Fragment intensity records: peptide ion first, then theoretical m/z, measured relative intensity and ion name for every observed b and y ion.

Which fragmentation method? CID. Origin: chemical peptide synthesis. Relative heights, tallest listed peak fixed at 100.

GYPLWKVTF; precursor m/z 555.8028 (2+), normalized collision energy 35
166.0863/2 y1+,
221.0921/1 b2+,
267.1339/3 y2+,
318.1448/1 b3+,
340.6920/1 y5++,
366.2024/1 y3+,
373.2052/1 b6++,
397.2340/1 y6++,
431.2289/2 b4+,
445.7604/100 y7++,
473.2633/5 b8++,
494.2973/2 y4+,
527.2921/1 y8++,
617.3082/2 b5+,
680.3766/5 y5+,
745.4032/1 b6+,
793.4607/2 y6+,
844.4716/3 b7+,
890.5134/6 y7+,
945.5193/4 b8+,
1053.5768/1 y8+

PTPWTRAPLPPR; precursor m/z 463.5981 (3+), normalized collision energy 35
175.1190/1 y1+,
185.1159/1 y3++,
199.1077/7 b2+,
272.1717/1 y2+,
290.1843/1 y5++,
296.1605/1 b3+,
325.7029/1 y6++,
369.2245/1 y3+,
370.1979/1 b6++,
403.7534/1 y7++,
405.7165/1 b7++,
454.2429/5 b8++,
454.2773/5 y8++,
482.2398/1 b4+,
482.3085/1 y4+,
510.7849/1 b9++,
547.3169/2 y9++,
579.3613/1 y5+,
583.2875/1 b5+,
595.8433/100 y10++,
607.8376/1 b11++,
646.3671/2 y11++,
650.3984/1 y6+,
739.3886/1 b6+,
806.4995/1 y7+,
810.4257/1 b7+

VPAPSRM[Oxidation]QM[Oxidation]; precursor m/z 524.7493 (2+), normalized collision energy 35
166.0532/2 y1+,
197.1284/11 b2+,
268.1656/14 b3+,
294.1118/1 y2+,
299.1278/1 y4++,
304.6794/1 b6++,
342.6438/1 y5++,
365.2183/1 b4+,
378.1971/1 b7++,
391.1702/76 y6++,
426.6888/33 y7++,
441.1472/2 y3+,
442.2263/5 b8++,
452.2504/1 b5+,
475.2151/100 y8++,
597.2484/2 y4+,
608.3515/2 b6+,
684.2803/3 y5+,
755.3868/1 b7+,
781.3331/44 y6+,
852.3702/18 y7+,
883.4454/3 b8+,
949.4230/2 y8+

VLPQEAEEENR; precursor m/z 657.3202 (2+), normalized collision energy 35
213.1598/1 b2+,
289.1619/1 y2+,
310.2125/1 b3+,
374.1670/1 y6++,
418.2045/1 y3+,
438.2711/1 b4+,
438.6883/1 y7++,
502.7176/1 y8++,
547.2471/1 y4+,
551.2440/100 y9++,
567.3137/1 b5+,
607.7860/1 y10++,
638.3508/1 b6+,
676.2897/1 y5+,
747.3268/2 y6+,
767.3934/1 b7+,
876.3694/1 y7+,
896.4360/1 b8+,
1004.4279/1 y8+,
1025.4786/1 b9+,
1101.4807/5 y9+,
1139.5215/1 b10+,
1214.5648/1 y10+

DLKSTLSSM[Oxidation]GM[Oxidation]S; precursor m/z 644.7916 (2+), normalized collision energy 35
229.1183/2 b2+,
253.0853/2 y2+,
310.1067/6 y3+,
357.2133/8 b3+,
373.2082/1 b7++,
444.2453/7 b4+,
457.1421/15 y4+,
490.2419/3 b9++,
518.7526/6 b10++,
530.7361/23 y10++,
544.1741/62 y5+,
545.2930/24 b5+,
587.2781/6 y11++,
592.2703/42 b11++,
631.2062/100 y6+,
658.3770/84 b6+,
744.2903/23 y7+,
745.4091/40 b7+,
832.4411/13 b8+,
845.3380/10 y8+,
932.3699/34 y9+,
979.4765/17 b9+,
1036.4979/5 b10+,
1060.4650/13 y10+,
1173.5490/1 y11+,
1183.5333/1 b11+

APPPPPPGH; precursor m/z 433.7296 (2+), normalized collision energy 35
156.0768/2 y1+,
169.0972/11 b2+,
204.1055/1 y4++,
213.0982/1 y2+,
252.6319/3 y5++,
266.1499/5 b3+,
301.1583/2 y6++,
310.1510/1 y3+,
349.6847/100 y7++,
363.2027/1 b4+,
398.2110/15 y8++,
407.2037/1 y4+,
460.2554/1 b5+,
504.2565/5 y5+,
557.3082/1 b6+,
601.3093/10 y6+,
654.3610/1 b7+,
698.3621/37 y7+,
711.3824/1 b8+,
795.4148/1 y8+

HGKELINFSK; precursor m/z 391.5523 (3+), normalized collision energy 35
147.1128/11 y1+,
162.0949/1 b3++,
191.1103/1 y3++,
195.0876/9 b2+,
226.6162/6 b4++,
234.1448/18 y2+,
248.1317/3 y4++,
283.1583/31 b5++,
304.6738/10 y5++,
323.1826/14 b3+,
339.7003/37 b6++,
361.2158/5 y6++,
381.2133/27 y3+,
396.7218/4 b7++,
425.7371/2 y7++,
452.2252/10 b4+,
470.2560/18 b8++,
489.7846/3 y8++,
495.2562/100 y4+,
513.7720/28 b9++,
518.2953/21 y9++,
565.3093/17 b5+,
608.3402/39 y5+,
678.3933/6 b6+,
721.4243/7 y6+,
792.4363/2 b7+,
850.4669/4 y7+

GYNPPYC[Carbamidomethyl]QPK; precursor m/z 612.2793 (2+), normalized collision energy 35
221.0921/4 b2+,
244.1656/1 y2+,
335.1350/16 b3+,
348.1627/1 y5++,
372.2242/1 y3+,
396.6891/2 y6++,
432.1878/3 b4+,
445.2155/63 y7++,
502.2369/66 y8++,
529.2405/1 b5+,
532.2548/2 y4+,
583.7686/1 y9++,
692.3038/1 b6+,
695.3181/1 y5+,
792.3709/11 y6+,
852.3345/1 b7+,
889.4236/100 y7+,
980.3931/3 b8+,
1003.4666/2 y8+,
1077.4458/1 b9+